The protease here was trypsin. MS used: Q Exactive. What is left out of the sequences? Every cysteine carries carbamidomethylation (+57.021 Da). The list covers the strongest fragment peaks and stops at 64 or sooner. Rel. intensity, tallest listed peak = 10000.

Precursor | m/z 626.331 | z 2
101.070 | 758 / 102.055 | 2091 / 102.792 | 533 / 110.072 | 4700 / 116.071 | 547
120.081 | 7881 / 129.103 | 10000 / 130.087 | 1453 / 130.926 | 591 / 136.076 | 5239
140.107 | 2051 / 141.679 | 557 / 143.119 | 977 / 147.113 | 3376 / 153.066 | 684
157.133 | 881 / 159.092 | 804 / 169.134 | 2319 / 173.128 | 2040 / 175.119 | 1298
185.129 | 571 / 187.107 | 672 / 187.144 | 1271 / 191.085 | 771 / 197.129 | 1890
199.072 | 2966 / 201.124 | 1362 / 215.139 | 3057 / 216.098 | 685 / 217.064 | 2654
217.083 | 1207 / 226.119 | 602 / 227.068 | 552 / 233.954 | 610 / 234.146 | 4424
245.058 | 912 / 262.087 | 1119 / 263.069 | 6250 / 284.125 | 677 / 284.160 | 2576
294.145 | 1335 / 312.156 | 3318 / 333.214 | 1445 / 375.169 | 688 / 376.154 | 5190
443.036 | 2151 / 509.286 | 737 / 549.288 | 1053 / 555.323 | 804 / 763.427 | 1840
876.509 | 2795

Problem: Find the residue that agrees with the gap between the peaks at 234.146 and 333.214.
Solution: Observed difference: 99.068. Matching residue: valine (V). Residue mass: 99.068.

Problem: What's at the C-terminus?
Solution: Lysine, written K.

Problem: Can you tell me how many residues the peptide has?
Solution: Peptide length = 11 residues.

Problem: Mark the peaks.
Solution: 147.113 (y1) | 234.146 (y2) | 333.214 (y3) | 549.288 (y5) | 763.427 (y7) | 876.509 (y8) | 263.069 (b2) | 376.154 (b3) | 129.103 (y1-H2O) | 130.087 (y1-NH3) | 199.072 (b2-CH4SO) | 245.058 (b2-H2O) | 312.156 (b3-CH4SO)

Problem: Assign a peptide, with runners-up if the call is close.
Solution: M[Oxidation]DILTLTDVSK (very high, 99%)

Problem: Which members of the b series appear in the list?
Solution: b2 and b3.

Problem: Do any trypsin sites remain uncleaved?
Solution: Missed cleavages: none.